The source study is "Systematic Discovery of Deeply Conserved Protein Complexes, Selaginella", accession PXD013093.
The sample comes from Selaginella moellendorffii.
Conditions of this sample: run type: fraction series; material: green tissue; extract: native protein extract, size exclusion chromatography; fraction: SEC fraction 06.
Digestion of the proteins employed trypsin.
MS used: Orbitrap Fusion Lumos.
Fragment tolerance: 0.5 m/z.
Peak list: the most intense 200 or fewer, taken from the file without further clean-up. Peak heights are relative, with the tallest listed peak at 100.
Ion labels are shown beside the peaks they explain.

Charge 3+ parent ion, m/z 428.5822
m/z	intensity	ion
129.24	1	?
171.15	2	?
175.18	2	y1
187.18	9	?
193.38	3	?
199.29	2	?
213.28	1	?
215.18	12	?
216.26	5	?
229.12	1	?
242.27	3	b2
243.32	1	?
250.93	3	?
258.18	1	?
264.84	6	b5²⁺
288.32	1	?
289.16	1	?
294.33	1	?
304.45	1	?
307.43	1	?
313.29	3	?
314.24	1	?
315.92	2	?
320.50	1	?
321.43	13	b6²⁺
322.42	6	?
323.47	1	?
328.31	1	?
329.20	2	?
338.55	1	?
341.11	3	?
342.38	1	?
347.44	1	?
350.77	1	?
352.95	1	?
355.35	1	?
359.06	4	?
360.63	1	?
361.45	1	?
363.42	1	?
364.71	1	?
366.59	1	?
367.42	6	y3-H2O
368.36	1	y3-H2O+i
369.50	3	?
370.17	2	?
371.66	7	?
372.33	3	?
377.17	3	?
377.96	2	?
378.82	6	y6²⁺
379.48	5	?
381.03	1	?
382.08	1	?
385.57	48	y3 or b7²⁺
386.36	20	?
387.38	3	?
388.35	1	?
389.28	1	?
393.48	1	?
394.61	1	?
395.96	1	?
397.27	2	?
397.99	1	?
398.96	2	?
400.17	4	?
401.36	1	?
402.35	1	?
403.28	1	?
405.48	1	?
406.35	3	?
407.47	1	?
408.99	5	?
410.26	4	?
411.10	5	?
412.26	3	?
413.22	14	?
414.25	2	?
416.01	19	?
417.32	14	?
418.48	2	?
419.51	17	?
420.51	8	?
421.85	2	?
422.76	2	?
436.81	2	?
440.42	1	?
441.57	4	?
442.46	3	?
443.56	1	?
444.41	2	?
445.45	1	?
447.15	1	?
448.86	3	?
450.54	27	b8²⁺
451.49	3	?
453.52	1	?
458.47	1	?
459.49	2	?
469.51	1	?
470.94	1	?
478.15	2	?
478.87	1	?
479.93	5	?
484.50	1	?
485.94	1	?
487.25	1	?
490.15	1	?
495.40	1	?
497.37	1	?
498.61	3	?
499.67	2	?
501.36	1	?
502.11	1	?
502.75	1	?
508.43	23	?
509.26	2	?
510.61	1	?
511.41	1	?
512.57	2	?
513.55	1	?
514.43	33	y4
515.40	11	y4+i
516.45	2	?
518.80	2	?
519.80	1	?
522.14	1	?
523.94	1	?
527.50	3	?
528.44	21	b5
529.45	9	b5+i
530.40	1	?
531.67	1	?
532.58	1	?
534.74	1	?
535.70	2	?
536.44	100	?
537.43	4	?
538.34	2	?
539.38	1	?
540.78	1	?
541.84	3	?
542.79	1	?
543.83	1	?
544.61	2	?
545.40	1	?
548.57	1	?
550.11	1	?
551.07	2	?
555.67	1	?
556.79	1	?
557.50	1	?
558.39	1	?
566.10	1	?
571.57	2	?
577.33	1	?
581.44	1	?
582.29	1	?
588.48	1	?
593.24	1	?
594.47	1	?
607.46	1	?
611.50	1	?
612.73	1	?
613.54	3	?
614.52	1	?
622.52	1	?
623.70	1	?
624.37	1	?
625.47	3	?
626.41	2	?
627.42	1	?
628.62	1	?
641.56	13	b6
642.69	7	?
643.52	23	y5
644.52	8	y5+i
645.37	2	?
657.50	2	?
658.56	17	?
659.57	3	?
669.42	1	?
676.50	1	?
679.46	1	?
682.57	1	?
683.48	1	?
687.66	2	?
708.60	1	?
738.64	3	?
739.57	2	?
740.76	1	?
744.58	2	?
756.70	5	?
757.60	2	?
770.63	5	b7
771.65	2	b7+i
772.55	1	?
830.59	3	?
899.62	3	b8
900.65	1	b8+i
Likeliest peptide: KISAQLEEPIR 0.99
Theoretical neutral mass: 1282.7245 Da
Intensity explained: 30%
Bond coverage: 6 of 10
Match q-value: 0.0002
Neutral mass: 1282.725 Da